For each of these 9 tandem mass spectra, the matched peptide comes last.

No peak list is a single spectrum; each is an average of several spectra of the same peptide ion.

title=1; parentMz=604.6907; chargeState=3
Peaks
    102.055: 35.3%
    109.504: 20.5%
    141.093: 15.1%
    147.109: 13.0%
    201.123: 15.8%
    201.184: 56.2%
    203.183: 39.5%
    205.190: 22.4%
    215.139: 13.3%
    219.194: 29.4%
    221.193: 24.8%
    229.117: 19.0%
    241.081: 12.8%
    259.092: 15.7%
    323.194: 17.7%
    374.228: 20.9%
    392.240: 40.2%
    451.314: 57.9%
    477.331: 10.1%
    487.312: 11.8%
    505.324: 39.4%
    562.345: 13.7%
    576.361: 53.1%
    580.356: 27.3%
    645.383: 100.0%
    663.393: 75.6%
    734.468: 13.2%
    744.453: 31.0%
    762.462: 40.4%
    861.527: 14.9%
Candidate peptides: {"[+304.2054]-SLASVVEELEK[+304.2054]": 0.99}
What each peak is:
mz,ion
102.06,E immonium
201.12,VE-CO internal
229.12,VE internal
241.08,EE-H2O internal
259.09,EE internal
392.24,b1
451.31,y1
477.33,a2
487.31,b2-H2O
505.32,b2
562.35,y2-H2O
576.36,b3
580.36,y2
645.38,b4-H2O
663.39,b4
734.47,a5
744.45,b5-H2O
762.46,b5
861.53,b6

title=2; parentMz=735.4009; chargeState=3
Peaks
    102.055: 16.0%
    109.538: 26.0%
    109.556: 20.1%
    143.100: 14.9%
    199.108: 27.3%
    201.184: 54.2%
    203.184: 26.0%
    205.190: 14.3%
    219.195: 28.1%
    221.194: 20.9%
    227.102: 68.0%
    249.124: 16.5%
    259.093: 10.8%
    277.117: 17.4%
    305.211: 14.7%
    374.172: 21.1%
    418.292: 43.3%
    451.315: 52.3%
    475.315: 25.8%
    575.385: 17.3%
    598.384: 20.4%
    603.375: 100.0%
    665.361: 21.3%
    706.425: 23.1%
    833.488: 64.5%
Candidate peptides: {"[+304.2054]-LGQMVPEFEEAAFK[+304.2054]": 0.90}
What each peak is:
mz,ion
102.06,E immonium
199.11,PE-CO internal
227.10,PE internal
249.12,EF-CO internal
259.09,EE internal
277.12,EF internal
305.21,intact tag
374.17,PEF internal
418.29,b1
451.32,y1
475.32,b2
575.39,a3
598.38,y2
603.38,b3
833.49,b5

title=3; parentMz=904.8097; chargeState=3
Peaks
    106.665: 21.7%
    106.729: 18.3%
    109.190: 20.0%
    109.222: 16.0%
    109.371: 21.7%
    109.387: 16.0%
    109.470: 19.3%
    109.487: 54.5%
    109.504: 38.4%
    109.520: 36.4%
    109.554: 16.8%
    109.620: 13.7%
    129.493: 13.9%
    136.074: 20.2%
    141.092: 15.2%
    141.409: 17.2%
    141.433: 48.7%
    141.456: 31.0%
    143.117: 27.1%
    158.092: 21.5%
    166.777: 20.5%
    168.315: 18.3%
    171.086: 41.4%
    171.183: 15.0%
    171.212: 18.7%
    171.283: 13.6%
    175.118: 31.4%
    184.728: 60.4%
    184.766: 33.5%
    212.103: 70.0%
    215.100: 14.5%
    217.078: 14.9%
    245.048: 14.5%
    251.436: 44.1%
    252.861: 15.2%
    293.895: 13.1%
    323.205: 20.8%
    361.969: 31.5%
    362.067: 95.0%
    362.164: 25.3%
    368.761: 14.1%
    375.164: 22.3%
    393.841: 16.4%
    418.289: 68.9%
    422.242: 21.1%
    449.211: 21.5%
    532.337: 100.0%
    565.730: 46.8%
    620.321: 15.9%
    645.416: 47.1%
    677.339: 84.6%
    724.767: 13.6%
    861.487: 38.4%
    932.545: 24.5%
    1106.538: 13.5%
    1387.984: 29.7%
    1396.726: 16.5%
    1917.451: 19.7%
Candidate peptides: {"[+304.2054]-INITDAAVDLLGSLGYDPNYGAR": 0.90}
What each peak is:
mz,ion
136.07,Y immonium
158.09,y1-NH3
175.12,y1
375.16,PNY internal
418.29,b1
449.21,y4-NH3
532.34,b2
645.42,b3
677.34,y6
861.49,b5
932.55,b6

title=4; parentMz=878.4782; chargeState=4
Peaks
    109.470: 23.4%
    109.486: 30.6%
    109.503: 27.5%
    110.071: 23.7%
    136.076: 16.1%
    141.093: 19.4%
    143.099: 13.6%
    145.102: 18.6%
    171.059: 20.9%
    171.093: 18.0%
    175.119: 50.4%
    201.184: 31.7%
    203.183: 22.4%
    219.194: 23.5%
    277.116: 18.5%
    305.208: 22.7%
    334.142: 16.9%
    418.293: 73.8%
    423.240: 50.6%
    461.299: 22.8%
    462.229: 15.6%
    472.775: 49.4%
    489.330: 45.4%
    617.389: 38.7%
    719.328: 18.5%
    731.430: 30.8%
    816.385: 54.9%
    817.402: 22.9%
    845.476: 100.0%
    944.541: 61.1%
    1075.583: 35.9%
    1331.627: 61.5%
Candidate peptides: {"[+304.2054]-LAQNNVMFEGILLK[+304.2054]PSMVTPGAEATDR": 0.90}
What each peak is:
mz,ion
175.12,y1
277.12,FE internal
305.21,intact tag
334.14,FEG internal
418.29,b1
462.23,y4
489.33,b2
617.39,b3
719.33,y7
731.43,b4
816.39,y8
817.40,y8 isotope
845.48,b5
944.54,b6
1075.58,b7
1331.63,y13

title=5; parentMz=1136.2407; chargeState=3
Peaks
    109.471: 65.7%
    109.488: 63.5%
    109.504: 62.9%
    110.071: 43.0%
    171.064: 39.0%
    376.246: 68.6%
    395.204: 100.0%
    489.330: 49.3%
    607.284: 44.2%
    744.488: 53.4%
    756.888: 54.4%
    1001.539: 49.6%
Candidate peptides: {"[+304.2054]-ALIAALEHNC[+57.0215]DLVNMSYGEPALLPDYGR": 0.90}
What each peak is:
mz,ion
110.07,H immonium
376.25,b1
395.20,y3
489.33,b2
607.28,y5
744.49,b5
756.89,b11++
1001.54,y9

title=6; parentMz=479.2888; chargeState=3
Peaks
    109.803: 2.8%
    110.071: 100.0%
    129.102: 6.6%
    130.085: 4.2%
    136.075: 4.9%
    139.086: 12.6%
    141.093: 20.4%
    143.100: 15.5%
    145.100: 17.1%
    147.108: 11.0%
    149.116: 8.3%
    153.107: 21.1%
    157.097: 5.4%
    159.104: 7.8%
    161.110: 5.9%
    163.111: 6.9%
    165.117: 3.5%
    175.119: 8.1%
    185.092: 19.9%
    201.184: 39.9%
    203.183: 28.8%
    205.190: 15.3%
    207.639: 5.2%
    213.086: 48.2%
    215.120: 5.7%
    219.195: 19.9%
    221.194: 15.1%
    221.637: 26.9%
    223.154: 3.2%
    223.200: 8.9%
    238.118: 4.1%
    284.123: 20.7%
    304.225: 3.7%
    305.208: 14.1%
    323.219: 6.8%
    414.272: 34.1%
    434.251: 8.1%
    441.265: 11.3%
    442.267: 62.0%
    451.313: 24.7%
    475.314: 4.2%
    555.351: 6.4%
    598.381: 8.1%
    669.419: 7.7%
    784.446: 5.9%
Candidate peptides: {"[+304.2054]-HLPDAFK[+304.2054]": 0.99}
What each peak is:
mz,ion
110.07,H immonium
221.64,b1++
284.12,PDA internal
305.21,intact tag
414.27,a1
442.27,b1
451.31,y1
555.35,b2
598.38,y2
669.42,y3
784.45,y4

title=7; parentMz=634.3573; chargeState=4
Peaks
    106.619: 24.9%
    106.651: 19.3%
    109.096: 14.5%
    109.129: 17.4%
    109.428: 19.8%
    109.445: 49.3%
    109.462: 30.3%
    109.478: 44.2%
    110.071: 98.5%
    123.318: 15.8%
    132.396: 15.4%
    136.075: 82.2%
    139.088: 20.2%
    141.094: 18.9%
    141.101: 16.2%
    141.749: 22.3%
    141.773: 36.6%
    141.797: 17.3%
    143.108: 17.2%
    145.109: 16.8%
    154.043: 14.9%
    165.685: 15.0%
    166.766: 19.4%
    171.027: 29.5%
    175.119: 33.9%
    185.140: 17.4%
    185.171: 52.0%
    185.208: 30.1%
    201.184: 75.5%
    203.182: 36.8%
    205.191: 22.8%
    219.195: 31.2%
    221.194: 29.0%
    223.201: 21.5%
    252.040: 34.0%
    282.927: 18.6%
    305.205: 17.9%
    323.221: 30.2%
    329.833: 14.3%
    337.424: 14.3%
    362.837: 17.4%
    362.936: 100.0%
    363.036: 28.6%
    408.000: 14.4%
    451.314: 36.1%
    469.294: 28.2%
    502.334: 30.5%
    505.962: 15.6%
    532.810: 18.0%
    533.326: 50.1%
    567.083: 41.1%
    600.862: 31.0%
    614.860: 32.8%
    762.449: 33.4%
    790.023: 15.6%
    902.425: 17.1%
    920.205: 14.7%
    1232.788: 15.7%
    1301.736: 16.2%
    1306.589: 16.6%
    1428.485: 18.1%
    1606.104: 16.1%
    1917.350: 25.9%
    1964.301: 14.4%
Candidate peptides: {"[+304.2054]-K[+304.2054]AEQYLADSGTPYTIIR": 0.90}
What each peak is:
mz,ion
136.08,Y immonium
175.12,y1
469.29,b3++
502.33,y4
533.33,b4++
614.86,b5++
762.45,y6

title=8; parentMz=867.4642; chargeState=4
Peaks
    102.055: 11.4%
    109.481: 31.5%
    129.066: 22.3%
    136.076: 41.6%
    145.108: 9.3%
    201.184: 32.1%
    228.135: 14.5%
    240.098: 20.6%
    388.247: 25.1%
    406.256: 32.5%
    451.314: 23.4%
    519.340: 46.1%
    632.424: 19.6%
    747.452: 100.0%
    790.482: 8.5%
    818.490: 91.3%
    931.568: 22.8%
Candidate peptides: {"[+304.2054]-TILDAIEQVGGIYVVTADHGNAEDMVK[+304.2054]": 0.90}
What each peak is:
mz,ion
102.06,E immonium
136.08,Y immonium
228.14,QV internal
406.26,b1
451.31,y1
519.34,b2
632.42,b3
747.45,b4
790.48,a5
818.49,b5
931.57,b6

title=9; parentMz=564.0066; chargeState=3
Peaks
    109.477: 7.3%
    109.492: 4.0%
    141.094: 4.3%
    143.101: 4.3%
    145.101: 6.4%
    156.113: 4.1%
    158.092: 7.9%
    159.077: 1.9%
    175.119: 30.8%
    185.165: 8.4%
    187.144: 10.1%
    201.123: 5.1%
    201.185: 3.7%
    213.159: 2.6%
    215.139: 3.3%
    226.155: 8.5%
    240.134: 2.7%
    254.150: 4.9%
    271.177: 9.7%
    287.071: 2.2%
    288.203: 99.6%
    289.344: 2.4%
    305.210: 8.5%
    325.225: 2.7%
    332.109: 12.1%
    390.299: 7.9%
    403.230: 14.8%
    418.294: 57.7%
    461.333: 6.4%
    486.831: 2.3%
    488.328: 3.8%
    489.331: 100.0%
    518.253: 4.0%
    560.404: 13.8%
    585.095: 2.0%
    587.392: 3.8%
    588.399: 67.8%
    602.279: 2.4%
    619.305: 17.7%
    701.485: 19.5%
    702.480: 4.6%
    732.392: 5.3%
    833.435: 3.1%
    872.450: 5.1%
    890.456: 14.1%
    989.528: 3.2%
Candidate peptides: {"[+304.2054]-IAVLVGTITDDLR": 0.99}
What each peak is:
mz,ion
158.09,y1-NH3
159.08,GT internal
175.12,y1
185.17,VL-CO internal
187.14,TI-CO internal
213.16,VL internal
215.14,TI internal
271.18,y2-NH3
288.20,y2
305.21,intact tag
332.11,TDD internal
390.30,a1
403.23,y3
418.29,b1
461.33,a2
489.33,b2
518.25,y4
560.40,a3
588.40,b3
602.28,y5-NH3
619.31,y5
701.49,b4
702.48,b4 isotope
732.39,y6
833.44,y7
872.45,y8-H2O
890.46,y8
989.53,y9

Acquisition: The specimen is from Arabidopsis thaliana. Note that fragmentation was by HCD.